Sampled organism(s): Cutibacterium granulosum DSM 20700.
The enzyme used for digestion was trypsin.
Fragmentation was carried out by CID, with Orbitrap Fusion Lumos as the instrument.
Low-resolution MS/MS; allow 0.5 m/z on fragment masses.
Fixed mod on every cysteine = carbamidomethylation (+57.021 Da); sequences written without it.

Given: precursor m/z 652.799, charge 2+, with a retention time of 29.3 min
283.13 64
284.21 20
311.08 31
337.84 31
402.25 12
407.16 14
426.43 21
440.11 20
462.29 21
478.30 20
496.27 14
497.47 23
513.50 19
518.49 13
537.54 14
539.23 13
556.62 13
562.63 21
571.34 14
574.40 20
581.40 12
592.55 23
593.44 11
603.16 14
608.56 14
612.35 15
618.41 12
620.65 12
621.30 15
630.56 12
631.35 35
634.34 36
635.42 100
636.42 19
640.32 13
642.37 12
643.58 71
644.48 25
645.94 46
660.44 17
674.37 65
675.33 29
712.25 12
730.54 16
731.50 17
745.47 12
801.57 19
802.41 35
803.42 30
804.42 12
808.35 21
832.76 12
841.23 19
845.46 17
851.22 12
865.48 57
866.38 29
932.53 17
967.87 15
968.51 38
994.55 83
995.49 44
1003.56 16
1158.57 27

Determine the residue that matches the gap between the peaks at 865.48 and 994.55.
Peak-to-peak difference 129.07; matches glutamate (E), residue mass 129.04.

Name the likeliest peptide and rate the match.
1. YFEGSM[Oxidation]GAEAVK	near certain, 98%

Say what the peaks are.
mz,ion
283.13,a(2)+
311.08,b(2)+
440.11,b(3)+
571.34,y(11)++
574.40,y(6)+
643.58,precursor-H2O++
731.50,b(6)+
808.35,y(8)+
865.48,y(9)+
866.38,y(9)+ M+1
994.55,y(10)+
995.49,y(10)+ M+1
1158.57,b(11)+

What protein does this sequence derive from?
DNA-directed RNA polymerase subunit beta' (rpoC, A0A9X5LVD1), residues 251 to 262.

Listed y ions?
y6, y8, y9, y10 and y11.

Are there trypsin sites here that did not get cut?
None.

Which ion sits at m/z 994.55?
The identity of the m/z 994.55 peak is y(10)+: the last 10 residues (EGSMGAEAVK), charge 1+.